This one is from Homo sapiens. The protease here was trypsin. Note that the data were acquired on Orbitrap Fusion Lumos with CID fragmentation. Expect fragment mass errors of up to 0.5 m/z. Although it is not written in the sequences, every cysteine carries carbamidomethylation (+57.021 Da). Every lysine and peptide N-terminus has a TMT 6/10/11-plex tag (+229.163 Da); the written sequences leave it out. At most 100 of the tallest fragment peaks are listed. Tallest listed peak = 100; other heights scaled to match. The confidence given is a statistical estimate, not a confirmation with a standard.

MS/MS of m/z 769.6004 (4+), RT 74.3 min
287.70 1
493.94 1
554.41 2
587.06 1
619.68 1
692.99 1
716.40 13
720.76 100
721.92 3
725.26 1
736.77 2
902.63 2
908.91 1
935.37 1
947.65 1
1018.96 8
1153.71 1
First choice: NQFLENEDTKFS[Phospho]LS[Phospho]DDQRDR, probability 40% / NQFLENEDT[Phospho]KFSLS[Phospho]DDQRDR, probability 15%
Positional isomers that this scan does not fully resolve.
Neutral mass: 3074.372 Da
Labelled peaks, taking the likeliest candidate: no assignments